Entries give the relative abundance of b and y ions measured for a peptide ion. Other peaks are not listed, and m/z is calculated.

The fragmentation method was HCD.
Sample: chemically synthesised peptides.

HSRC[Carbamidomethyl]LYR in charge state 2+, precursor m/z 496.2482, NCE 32
(854.430,4%) y6, (817.377,38%) b6, (654.314,11%) b5, (611.297,24%) y4, (427.719,16%) y6^2
(409.192,13%) b6^2, (384.203,7%) y5^2, (381.199,5%) b3, (338.182,4%) y2, (327.661,4%) b5^2
(225.098,19%) b2, (175.119,100%) y1

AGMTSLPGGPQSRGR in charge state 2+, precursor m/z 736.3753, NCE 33
(1111.597,8%) y11, (911.481,100%) y9, (814.428,10%) y8, (672.346,19%) y13^2, (606.826,20%) y12^2
(561.270,9%) b6, (556.302,12%) y11^2, (512.786,20%) y10^2, (456.244,79%) y9^2, (448.186,13%) b5
(361.154,16%) b4, (260.106,8%) b3, (232.140,18%) y2, (175.119,19%) y1

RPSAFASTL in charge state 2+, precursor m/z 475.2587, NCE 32
(818.416,45%) b8, (717.368,68%) b7, (630.336,100%) b6, (559.299,64%) b5, (412.230,27%) b4
(359.188,3%) b7^2, (341.193,1%) b3, (315.672,10%) b6^2, (280.153,4%) b5^2, (254.161,4%) b2
(233.150,49%) y2, (132.102,52%) y1

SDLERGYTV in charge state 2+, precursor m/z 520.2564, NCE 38
(952.473,29%) y8, (922.427,19%) b8, (837.446,100%) y7, (821.379,39%) b7, (724.362,76%) y6
(658.315,30%) b6, (601.294,21%) b5, (595.320,34%) y5, (316.150,17%) b3, (219.134,51%) y2
(203.066,54%) b2, (118.086,72%) y1

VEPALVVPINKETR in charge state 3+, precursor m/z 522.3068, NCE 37
(1239.742,2%) y11, (1168.705,4%) y10, (1055.621,10%) y9, (956.552,26%) y8, (857.484,100%) y7
(760.431,8%) y6, (668.901,2%) y12^2, (647.347,28%) y5, (645.377,1%) b12^2, (620.375,5%) y11^2
(584.856,6%) y10^2, (533.304,9%) y4, (528.314,2%) y9^2, (478.780,15%) y8^2, (429.246,52%) y7^2
(405.209,8%) y3, (380.719,1%) y6^2, (324.177,3%) y5^2, (276.167,8%) y2, (267.156,2%) y4^2
(229.118,18%) b2, (175.119,6%) y1

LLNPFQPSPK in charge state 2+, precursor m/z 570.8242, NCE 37
(1027.557,4%) y9, (914.473,30%) y8, (800.430,80%) y7, (703.377,19%) y6, (556.309,12%) y5
(457.740,1%) y8^2, (428.250,100%) y4, (400.719,23%) y7^2, (352.192,1%) y6^2, (341.218,6%) b3
(331.198,11%) y3, (244.166,60%) y2, (227.175,53%) b2, (147.113,6%) y1